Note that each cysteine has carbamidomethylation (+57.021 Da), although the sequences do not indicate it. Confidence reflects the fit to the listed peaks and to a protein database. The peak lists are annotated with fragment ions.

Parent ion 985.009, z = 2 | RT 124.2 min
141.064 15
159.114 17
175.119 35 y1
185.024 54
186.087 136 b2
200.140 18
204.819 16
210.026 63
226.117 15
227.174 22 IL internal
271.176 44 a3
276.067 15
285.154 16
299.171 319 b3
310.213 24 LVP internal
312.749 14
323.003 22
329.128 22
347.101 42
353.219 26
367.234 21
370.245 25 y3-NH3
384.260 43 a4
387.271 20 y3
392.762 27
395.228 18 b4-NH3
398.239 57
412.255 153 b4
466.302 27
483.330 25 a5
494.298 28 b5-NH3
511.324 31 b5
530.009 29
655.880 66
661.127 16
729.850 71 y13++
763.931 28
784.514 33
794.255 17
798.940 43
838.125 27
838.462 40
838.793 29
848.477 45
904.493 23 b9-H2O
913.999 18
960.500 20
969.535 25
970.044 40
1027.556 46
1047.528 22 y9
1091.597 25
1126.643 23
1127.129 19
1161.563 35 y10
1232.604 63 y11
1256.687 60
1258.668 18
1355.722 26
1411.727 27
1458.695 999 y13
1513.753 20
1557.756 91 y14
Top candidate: ANILVPEANSSWQGDVIR
Estimated confidence: near certain
Also possible: n/a
Monoisotopic mass: 1968.0065 Da; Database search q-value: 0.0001; Measured neutral mass: 1968.003 Da

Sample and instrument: Species listed for the study: Leishmania tarentolae and Trypanosoma cruzi cruzi. Enzyme: trypsin. Spectra from Q Exactive.